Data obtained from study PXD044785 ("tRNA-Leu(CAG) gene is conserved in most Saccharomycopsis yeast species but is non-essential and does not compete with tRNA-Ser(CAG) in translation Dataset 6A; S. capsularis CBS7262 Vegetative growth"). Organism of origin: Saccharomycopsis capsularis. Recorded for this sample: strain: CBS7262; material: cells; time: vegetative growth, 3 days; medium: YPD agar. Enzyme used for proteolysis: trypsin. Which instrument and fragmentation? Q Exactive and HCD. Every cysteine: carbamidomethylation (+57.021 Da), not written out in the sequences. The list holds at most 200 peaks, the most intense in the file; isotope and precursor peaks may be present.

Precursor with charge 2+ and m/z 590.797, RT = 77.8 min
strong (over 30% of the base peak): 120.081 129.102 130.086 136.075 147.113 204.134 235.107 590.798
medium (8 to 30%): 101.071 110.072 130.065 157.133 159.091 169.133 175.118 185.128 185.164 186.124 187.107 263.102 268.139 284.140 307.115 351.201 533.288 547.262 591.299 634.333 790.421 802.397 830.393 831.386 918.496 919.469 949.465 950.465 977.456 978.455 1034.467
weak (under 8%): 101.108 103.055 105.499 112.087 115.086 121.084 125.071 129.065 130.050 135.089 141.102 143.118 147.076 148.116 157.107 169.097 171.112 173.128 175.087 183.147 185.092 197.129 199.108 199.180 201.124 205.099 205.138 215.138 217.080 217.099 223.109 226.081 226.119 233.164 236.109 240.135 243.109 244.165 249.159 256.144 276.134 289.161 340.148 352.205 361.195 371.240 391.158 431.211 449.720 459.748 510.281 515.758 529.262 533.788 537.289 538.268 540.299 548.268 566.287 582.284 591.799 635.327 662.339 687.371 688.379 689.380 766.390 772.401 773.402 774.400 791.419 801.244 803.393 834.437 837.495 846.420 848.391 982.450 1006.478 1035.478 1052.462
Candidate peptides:
1. DFQRPWFGK: confident
Modifications: none | Formula: C57H77N15O13 | Theoretical neutral mass: 1179.5825 Da | Explained intensity: 65% | Bond coverage: 8 of 8 | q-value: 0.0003
Peak assignments:
- y1 +K, 147.11
- y2 +G, 204.13
- y3 +F, 351.20
- y4 +W, 537.29
- y5 +P, 634.33
- y6 +R, 790.42
- y7 +Q, 918.50
- y7^2, 459.75
- y8^2 +F, 533.29
- b2 +DF, 263.10
- b3 +Q, 391.16
- b4 +R, 547.26
- b6 +PW, 830.39
- b7 +F, 977.46
- b8 +G, 1034.47
- y1-18, 129.10
- y1-17, 130.09
- y2-18, 186.12
- y2-17, 187.11
- y6-17, 773.40
- a2, 235.11
- a6, 802.40
- a7, 949.47
- precursor-17^2, 582.28
- precursor^2, 590.80
- internal-PW-28, 256.14
- internal-FQ, 276.13
- internal-PW, 284.14
- imm(Q), 101.07
- imm(K), 101.11
- imm(R-17), 112.09
- imm(F), 120.08
- imm(W), 159.09
- imm(F) isotope, 121.08
- y1 isotope, 148.12
- y2 isotope, 205.14
- a2 isotope, 236.11
- y3 isotope, 352.21
- y8^2 isotope, 533.79
- b4 isotope, 548.27
- precursor^2 isotope, 591.30
- precursor^2 2nd isotope, 591.80
- y6-17 isotope, 774.40
- y6 isotope, 791.42
- a6 isotope, 803.39
- a7 isotope, 950.47
- b7 isotope, 978.46
- b8 isotope, 1035.48